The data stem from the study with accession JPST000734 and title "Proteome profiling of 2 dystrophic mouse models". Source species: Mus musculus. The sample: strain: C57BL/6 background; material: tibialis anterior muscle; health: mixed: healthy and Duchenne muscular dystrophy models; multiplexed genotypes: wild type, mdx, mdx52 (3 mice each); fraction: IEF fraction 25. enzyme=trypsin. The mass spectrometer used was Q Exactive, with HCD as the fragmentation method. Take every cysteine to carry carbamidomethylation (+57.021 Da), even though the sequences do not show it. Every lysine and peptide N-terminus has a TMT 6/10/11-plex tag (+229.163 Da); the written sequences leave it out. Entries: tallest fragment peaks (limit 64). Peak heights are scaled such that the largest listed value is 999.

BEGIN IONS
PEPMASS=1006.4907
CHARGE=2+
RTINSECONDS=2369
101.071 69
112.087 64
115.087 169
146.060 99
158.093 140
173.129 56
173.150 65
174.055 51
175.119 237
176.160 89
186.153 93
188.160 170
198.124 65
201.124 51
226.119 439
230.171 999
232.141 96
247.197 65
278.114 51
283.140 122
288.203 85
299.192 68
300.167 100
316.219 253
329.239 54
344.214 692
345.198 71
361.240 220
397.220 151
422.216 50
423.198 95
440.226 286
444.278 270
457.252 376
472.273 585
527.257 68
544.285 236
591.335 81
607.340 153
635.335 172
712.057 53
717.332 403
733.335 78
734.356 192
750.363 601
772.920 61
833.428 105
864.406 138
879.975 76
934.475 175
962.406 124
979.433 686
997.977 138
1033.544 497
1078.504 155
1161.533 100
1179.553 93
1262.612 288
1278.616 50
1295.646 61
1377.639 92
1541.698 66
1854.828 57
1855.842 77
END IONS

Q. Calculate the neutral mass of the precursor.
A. Evaluating 2 × (m/z − 1.00728) gives 2010.967 Da.

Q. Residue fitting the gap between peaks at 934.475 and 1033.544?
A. Between the peaks lies a gap of 99.069, matching valine (V), for which the residue mass is 99.068.

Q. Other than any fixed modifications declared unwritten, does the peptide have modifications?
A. Yes. Modification list: oxidation to kynurenine on W10.

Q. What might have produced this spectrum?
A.
- NQYDNDVTVW(kyn)SPQGR - probable

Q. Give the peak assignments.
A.
230.171	whole tag
344.214	b(1)+
979.433	b(6)+
750.363	b(4)+
472.273	b(2)+
1033.544	y(9)+
226.119	PQ internal
717.332	y(6)-NH3+
457.252	y(4)+
1262.612	y(11)+
440.226	y(4)-NH3+
444.278	a(2)+
316.219	a(1)+
175.119	y(1)+
544.285	y(5)+
734.356	y(6)+
934.475	y(8)+
635.335	b(3)+
1078.504	b(7)+
607.340	a(3)+
158.093	y(1)-NH3+
864.406	b(5)+
997.977	prec-NH3++
962.406	b(6)-NH3+
283.140	PQG internal
833.428	y(7)+
1161.533	b(8)-H2O+
232.141	y(2)+
1179.553	b(8)+
1377.639	y(12)+
733.335	b(4)-NH3+
101.071	imm. Q
527.257	y(5)-NH3+
198.124	PQ-CO internal
112.087	imm. R-NH3
173.129	VT-CO internal
201.124	VT internal
278.114	W(kyn)S internal
1278.616	b(9)+

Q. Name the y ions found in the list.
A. y1, y2, y4, y5, y6, y7, y8, y9, y11 and y12.